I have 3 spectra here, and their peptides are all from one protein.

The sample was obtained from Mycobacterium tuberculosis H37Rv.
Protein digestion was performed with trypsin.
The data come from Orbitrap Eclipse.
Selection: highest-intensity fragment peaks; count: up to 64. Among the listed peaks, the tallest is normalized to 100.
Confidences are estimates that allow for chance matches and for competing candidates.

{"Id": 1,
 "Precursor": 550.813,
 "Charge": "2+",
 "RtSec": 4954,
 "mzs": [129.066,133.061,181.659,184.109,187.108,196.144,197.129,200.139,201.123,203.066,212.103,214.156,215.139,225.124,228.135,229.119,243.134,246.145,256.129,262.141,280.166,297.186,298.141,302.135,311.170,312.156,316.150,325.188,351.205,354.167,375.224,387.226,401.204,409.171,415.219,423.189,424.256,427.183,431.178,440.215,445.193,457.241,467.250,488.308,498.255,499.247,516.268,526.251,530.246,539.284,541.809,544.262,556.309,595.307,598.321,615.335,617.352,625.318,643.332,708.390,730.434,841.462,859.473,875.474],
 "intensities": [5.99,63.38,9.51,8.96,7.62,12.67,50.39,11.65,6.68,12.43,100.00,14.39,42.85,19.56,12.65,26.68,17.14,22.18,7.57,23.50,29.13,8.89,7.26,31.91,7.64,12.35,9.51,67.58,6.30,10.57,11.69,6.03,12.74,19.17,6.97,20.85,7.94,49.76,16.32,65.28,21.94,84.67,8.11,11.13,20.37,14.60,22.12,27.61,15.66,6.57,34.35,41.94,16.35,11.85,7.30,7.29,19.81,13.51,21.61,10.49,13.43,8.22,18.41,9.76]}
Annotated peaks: y2 +DK = 262.141, y3 +I = 375.224, y4 +I = 488.308, y5 +E = 617.352, y6 +L = 730.434, y7 +E = 859.473, y7-18 = 841.462, b2-17 = 225.124, b3-17 = 354.167, b4-17 = 467.250, b5-18 = 595.307, b6-18 = 708.390, a2 = 214.156, precursor-18^2 = 541.809
Call: QIELEIIDK - firm
Further peaks fit a co-eluting peptide: ELSDVVPNLN (2+, m/z 550.29): y1 = 133.061, b2 = 243.134, y2 = 246.145, b4 = 445.193, y4 = 457.241, b5 = 544.262, y5 = 556.309, b6 = 643.332

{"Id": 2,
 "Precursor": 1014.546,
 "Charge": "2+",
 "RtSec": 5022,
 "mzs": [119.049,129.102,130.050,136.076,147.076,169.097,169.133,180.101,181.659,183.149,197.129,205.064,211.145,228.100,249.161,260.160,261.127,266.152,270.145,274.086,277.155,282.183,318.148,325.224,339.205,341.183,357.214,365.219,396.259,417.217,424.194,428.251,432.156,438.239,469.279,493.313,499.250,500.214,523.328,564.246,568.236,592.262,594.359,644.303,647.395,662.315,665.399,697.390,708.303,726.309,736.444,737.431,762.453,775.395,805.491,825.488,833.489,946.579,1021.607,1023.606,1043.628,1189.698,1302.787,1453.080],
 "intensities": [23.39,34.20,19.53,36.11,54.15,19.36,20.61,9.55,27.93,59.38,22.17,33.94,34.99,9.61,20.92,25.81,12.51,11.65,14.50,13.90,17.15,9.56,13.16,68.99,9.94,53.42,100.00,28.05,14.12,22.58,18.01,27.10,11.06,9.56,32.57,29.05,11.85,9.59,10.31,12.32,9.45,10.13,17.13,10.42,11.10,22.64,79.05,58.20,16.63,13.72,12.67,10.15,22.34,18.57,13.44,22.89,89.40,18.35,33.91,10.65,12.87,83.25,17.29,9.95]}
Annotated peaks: y1 +Q = 147.076, y2 +L = 260.160, y3 +P = 357.214, y4 +A = 428.251, y7 +PTA = 697.390, y8 +K = 825.488, y10 +PV = 1021.607, y12 +PA = 1189.698, y13 +L = 1302.787, b2 +YL = 277.155, b3 +M[Oxidation] = 424.194, b7 = 726.309, y1-17 = 130.050, y3-18 = 339.205, b4-64 = 417.217, b7-64 = 662.315, b7-18 = 708.303, b8-64 = 775.395, a2 = 249.161, int. PAP = 266.152, int. PTA = 270.145, int. ALP = 282.183, int. LM[Oxidation]G = 318.148, int. PVK = 325.224, int. PTAA = 341.183, int. PAPV = 365.219, int. APVK = 396.259, int. PTAAP = 438.239, int. PAPVK = 493.313, int. PVKPT = 523.328, int. PVKPTA = 594.359, Imm-Y = 136.076
Call: YLM[Oxidation]GSSALPAPVKPTAAPLQ - firm

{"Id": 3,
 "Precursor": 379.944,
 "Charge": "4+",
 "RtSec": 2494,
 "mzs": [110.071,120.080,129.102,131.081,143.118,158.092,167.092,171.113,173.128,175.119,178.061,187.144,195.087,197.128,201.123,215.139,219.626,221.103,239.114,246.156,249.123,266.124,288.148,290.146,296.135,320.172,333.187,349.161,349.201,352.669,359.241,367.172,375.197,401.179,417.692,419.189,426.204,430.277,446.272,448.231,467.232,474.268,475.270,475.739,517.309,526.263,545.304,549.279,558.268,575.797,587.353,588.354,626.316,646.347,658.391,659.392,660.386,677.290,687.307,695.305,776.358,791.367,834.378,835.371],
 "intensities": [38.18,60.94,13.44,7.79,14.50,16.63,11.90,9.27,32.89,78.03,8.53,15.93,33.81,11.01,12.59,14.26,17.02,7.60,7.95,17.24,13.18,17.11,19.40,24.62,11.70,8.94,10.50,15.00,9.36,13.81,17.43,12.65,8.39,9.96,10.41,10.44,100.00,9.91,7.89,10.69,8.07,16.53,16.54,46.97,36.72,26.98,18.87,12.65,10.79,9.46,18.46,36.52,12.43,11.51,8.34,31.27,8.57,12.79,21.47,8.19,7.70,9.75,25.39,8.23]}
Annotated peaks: y1 +R = 175.119, y2 +D = 290.146, y3 +E = 419.189, y4^2 +R = 288.148, y5^2 +E = 352.669, y6^2 +F = 426.204, y7^2 +V = 475.739, y8^2 +T = 526.263, y9^2 +V = 575.797, y10^2 +T = 626.316, b3 +AGH = 266.124, b4 +T = 367.172, y1-17 = 158.092, y3-18 = 401.179, y4-17 = 558.268, y5-17 = 687.307, y6-17 = 834.378, y6-17^2 = 417.692, b4-18 = 349.161, b5-18 = 448.231, b6-18 = 549.279, int. GH-28 = 167.092, int. TV-28 = 173.128, int. GH = 195.087, int. TV = 201.123, int. HT-18 = 221.103, int. HT = 239.114, int. GHT = 296.135, Imm-H = 110.071, Imm-F = 120.080
Call: AGHTVTVFEREDR - firm

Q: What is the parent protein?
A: Glutamate synthase [NADPH] small chain (gltD, P9WN19).

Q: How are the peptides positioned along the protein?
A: QIELEIIDK (119-127), AGHTVTVFEREDR (166-178), YLMGSSALPAPVKPTAAPLQ (469-488).

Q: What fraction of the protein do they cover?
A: They cover 9% of the protein, 42 of its 488 residues.